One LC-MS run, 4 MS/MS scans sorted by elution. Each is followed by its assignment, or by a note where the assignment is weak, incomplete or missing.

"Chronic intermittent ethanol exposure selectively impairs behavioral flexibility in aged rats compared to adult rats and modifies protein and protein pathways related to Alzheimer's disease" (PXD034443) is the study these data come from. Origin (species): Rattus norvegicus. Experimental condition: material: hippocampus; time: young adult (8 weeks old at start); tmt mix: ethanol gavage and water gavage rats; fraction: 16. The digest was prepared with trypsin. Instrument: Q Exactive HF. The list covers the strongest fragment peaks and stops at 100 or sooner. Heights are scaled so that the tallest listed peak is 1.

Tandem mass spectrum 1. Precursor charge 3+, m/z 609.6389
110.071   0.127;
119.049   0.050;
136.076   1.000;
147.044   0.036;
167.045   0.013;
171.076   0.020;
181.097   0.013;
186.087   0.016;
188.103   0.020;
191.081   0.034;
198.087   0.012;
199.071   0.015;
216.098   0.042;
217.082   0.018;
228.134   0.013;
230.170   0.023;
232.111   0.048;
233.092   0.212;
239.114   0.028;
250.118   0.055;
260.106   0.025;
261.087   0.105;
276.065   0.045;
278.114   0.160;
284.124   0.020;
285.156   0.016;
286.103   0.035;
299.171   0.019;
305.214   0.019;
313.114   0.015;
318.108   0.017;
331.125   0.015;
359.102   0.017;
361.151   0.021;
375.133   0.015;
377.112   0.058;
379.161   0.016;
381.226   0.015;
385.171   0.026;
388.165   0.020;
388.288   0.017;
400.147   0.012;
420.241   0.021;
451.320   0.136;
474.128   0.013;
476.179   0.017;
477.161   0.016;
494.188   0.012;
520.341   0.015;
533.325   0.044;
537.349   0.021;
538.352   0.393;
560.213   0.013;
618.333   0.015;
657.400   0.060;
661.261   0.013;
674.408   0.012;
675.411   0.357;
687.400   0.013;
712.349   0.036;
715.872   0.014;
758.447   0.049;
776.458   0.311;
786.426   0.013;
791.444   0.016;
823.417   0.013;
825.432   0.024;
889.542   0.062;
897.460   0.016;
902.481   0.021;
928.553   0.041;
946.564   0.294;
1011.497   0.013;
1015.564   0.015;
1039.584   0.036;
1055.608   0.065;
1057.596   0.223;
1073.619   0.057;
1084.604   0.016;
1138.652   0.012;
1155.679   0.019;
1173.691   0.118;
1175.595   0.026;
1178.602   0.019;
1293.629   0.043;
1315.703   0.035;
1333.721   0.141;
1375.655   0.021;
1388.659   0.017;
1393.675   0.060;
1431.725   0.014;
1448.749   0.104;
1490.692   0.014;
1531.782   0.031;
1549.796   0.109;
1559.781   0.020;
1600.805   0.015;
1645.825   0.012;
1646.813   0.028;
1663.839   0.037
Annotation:
| m/z | ion |
|---|---|
| 110.071 | imm. H |
| 136.076 | imm. Y |
| 186.087 | internal QG |
| 188.103 | internal NT-CO |
| 198.087 | internal NT-H2O |
| 199.071 | internal TD-H2O |
| 216.098 | internal NT |
| 217.082 | internal TD |
| 228.134 | internal VQ |
| 239.114 | internal TH |
| 250.118 | a2 |
| 260.106 | b2-H2O |
| 261.087 | b2-NH3 |
| 276.065 | internal DC(+57.02) |
| 278.114 | b2 |
| 285.156 | internal VQG |
| 299.171 | internal QGL |
| 305.214 | tag ion |
| 313.114 | internal NTD-H2O |
| 331.125 | internal NTD |
| 359.102 | internal TDC(+57.02)-H2O |
| 361.151 | b3-H2O |
| 375.133 | internal DC(+57.02)V |
| 377.112 | internal TDC(+57.02) |
| 379.161 | b3 |
| 388.165 | internal C(+57.02)VQ |
| 451.320 | y1 |
| 476.179 | b4-H2O |
| 477.161 | b4-NH3 |
| 494.188 | b4 |
| 520.341 | y2-H2O |
| 538.352 | y2 |
| 657.400 | y3-H2O |
| 675.411 | y3 |
| 715.872 | y10-H2O^2+ |
| 758.447 | y4-H2O |
| 776.458 | y4 |
| 823.417 | y12-H2O^2+ |
| 889.542 | y5 |
| 928.553 | y6-H2O |
| 946.564 | y6 |
| 1057.596 | y7-NH3 |
| 1155.679 | y8-H2O |
| 1173.691 | y8 |
| 1315.703 | y9-H2O |
| 1333.721 | y9 |
| 1431.725 | y10-NH3 |
| 1448.749 | y10 |
| 1531.782 | y11-H2O |
| 1549.796 | y11 |
| 1645.825 | y12-H2O |
| 1646.813 | y12-NH3 |
| 1663.839 | y12 |
Match: YNTDC(+57.02)VQGLTHSK(+304.21)
Confidence: 99%
Other contenders: none in contention

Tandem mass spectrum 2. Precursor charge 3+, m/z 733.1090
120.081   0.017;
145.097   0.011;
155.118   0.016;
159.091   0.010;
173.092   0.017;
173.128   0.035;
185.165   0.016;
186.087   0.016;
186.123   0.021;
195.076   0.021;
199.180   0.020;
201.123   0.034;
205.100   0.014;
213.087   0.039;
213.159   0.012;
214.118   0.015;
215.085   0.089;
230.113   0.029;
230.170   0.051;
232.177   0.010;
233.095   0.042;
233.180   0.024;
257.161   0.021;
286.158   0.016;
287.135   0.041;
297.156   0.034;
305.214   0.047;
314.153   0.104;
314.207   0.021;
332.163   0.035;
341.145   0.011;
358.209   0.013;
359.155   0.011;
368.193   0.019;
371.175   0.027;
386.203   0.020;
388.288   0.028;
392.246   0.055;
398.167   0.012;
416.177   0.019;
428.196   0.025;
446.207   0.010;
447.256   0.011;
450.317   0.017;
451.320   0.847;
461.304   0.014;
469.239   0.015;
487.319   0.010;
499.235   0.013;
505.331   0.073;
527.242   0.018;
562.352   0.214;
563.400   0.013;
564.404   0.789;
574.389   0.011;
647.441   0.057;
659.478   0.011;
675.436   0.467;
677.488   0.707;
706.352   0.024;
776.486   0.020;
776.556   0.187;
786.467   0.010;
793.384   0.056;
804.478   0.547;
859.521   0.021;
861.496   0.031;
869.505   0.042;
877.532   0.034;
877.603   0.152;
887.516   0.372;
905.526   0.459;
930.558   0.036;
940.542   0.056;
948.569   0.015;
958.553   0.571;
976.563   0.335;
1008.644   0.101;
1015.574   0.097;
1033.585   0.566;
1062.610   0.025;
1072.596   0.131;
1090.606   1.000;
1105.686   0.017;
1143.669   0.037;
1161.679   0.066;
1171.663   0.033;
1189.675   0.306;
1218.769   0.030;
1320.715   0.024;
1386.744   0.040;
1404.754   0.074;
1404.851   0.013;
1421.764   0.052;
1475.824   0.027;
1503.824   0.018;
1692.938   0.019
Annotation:
| m/z | ion |
|---|---|
| 145.097 | internal TA-CO |
| 173.092 | internal TA |
| 173.128 | internal TV-CO |
| 185.165 | internal VL-CO |
| 186.087 | internal AGG |
| 201.123 | internal TV |
| 205.100 | internal MT-CO |
| 213.159 | internal VL |
| 214.118 | internal GGV |
| 215.085 | internal MT-H2O |
| 230.113 | internal TAG |
| 233.095 | internal MT |
| 287.135 | internal TAGG |
| 305.214 | tag ion |
| 314.153 | internal VMT-H2O |
| 314.207 | internal TVL |
| 332.163 | internal VMT |
| 359.155 | internal ETAG |
| 392.246 | b1 |
| 451.320 | y1 |
| 487.319 | b2-H2O |
| 505.331 | b2 |
| 562.352 | b3 |
| 564.404 | y2 |
| 647.441 | a4 |
| 659.478 | y3-H2O |
| 675.436 | b4 |
| 677.488 | y3 |
| 776.486 | a5 |
| 776.556 | y4 |
| 786.467 | b5-H2O |
| 804.478 | b5 |
| 877.532 | a6 |
| 877.603 | y5 |
| 887.516 | b6-H2O |
| 905.526 | b6 |
| 948.569 | a7 |
| 958.553 | b7-H2O |
| 976.563 | b7 |
| 1008.644 | y6 |
| 1015.574 | b8-H2O |
| 1033.585 | b8 |
| 1062.610 | a9 |
| 1072.596 | b9-H2O |
| 1090.606 | b9 |
| 1161.679 | a10 |
| 1171.663 | b10-H2O |
| 1189.675 | b10 |
| 1320.715 | b11 |
| 1421.764 | b12 |
Match: (+304.21)-SLGIETAGGVMTVLIK(+304.21)
Confidence: 65%
Other contenders: (+304.21)-SLGLETAGGVMTVLIK(+304.21) (35%)
Leucine and isoleucine cannot be told apart here.

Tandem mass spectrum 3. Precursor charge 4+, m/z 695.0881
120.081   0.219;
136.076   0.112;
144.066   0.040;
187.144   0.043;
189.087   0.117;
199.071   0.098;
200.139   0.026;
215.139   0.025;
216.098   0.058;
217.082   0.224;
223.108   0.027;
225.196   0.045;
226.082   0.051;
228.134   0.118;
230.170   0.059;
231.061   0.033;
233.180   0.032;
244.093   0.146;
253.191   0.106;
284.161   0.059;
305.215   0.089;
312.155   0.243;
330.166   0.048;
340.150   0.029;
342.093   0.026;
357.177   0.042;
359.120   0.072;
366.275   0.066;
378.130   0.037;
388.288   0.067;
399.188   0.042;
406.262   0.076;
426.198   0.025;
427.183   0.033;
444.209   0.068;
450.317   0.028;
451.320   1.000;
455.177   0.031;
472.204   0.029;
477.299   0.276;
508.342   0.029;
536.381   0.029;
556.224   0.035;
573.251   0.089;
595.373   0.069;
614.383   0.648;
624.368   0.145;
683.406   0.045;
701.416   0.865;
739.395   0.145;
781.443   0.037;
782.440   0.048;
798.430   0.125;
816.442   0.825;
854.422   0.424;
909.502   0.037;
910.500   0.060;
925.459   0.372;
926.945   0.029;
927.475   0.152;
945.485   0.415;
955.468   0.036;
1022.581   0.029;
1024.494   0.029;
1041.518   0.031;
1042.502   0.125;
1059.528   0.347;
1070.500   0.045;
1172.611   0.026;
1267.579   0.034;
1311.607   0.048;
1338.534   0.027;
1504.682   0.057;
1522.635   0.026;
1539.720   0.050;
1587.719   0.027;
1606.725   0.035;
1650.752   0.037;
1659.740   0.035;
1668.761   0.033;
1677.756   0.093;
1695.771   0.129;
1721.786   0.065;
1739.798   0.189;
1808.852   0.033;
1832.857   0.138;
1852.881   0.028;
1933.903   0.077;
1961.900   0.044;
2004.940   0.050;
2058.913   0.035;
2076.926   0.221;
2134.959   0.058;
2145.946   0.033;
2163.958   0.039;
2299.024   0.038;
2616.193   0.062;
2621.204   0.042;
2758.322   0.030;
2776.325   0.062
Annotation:
| m/z | ion |
|---|---|
| 120.081 | imm. F |
| 136.076 | imm. Y |
| 187.144 | internal TL-CO |
| 200.139 | internal LN-CO |
| 215.139 | internal TL |
| 216.098 | internal NE-CO |
| 226.082 | internal NE-H2O |
| 228.134 | internal LN |
| 231.061 | internal DD |
| 244.093 | internal NE |
| 305.215 | tag ion |
| 357.177 | internal LNE |
| 359.120 | internal NED |
| 378.130 | internal FDD |
| 406.262 | b1 |
| 451.320 | y1 |
| 472.204 | internal LNED |
| 477.299 | b2 |
| 614.383 | y2 |
| 624.368 | b3 |
| 683.406 | y3-H2O |
| 701.416 | y3 |
| 739.395 | b4 |
| 798.430 | y4-H2O |
| 816.442 | y4 |
| 854.422 | b5 |
| 925.459 | b6 |
| 926.945 | y13^2+ |
| 927.475 | y5-H2O |
| 945.485 | y5 |
| 1041.518 | y6-H2O |
| 1042.502 | y6-NH3 |
| 1059.528 | y6 |
| 1172.611 | y7 |
| 1504.682 | b11 |
| 1539.720 | y10 |
| 1587.719 | b12-H2O |
| 1650.752 | y11-H2O |
| 1668.761 | y11 |
| 1721.786 | y12-H2O |
| 1739.798 | y12 |
| 1832.857 | b14 |
| 1852.881 | y13 |
| 1933.903 | a15 |
| 1961.900 | b15 |
| 2058.913 | b16-H2O |
| 2076.926 | b16 |
| 2145.946 | b17-H2O |
| 2163.958 | b17 |
Match: (+304.21)-TAFDDAIAELDTLNEDSYK(+304.21), carrying a calcium ion in place of two protons (+37.947 Da) at an undetermined site
Confidence: 90%
Other contenders: none in contention

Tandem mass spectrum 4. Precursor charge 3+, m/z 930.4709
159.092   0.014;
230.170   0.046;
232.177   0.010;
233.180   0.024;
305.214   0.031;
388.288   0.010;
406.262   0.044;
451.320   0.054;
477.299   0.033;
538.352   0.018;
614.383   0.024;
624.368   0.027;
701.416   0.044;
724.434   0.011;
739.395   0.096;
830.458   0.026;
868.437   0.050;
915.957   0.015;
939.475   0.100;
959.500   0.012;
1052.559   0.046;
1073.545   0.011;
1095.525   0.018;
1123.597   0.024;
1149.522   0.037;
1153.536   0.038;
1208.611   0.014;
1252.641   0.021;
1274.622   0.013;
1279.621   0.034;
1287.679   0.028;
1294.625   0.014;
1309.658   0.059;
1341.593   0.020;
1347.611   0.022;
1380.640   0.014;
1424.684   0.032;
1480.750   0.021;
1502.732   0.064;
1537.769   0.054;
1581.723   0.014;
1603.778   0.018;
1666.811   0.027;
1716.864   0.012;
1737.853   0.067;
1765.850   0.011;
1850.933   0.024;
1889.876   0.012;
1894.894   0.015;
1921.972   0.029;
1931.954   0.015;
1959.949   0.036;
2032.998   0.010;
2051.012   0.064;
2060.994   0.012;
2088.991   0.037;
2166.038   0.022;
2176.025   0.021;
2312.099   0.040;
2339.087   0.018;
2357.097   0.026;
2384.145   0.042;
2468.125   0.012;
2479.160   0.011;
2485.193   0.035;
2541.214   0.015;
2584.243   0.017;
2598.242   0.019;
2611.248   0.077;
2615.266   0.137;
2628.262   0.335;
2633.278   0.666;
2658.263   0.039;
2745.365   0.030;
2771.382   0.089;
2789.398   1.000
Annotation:
| m/z | ion |
|---|---|
| 305.214 | tag ion |
| 406.262 | b1 |
| 451.320 | y1 |
| 477.299 | b2 |
| 614.383 | y2 |
| 624.368 | b3 |
| 701.416 | y3 |
| 739.395 | b4 |
| 830.458 | y4 |
| 868.437 | b5 |
| 939.475 | b6 |
| 959.500 | y5 |
| 1052.559 | b7 |
| 1073.545 | y6 |
| 1123.597 | b8 |
| 1252.641 | b9 |
| 1287.679 | y8 |
| 1424.684 | y9 |
| 1502.732 | b11 |
| 1537.769 | y10 |
| 1603.778 | b12 |
| 1666.811 | y11 |
| 1716.864 | b13 |
| 1737.853 | y12 |
| 1850.933 | y13 |
| 1921.972 | y14 |
| 1931.954 | a15 |
| 1959.949 | b15 |
| 2032.998 | y15-H2O |
| 2051.012 | y15 |
| 2060.994 | a16 |
| 2088.991 | b16 |
| 2166.038 | y16 |
| 2176.025 | b17 |
| 2339.087 | b18 |
| 2384.145 | y18 |
| 2789.398 | precursor |
Match: (+304.21)-TAFDEAIAELDTLNEESYK(+304.21), carrying a sodium ion in place of a proton (+21.982 Da) at an undetermined site
Confidence: 90%
Other contenders: none in contention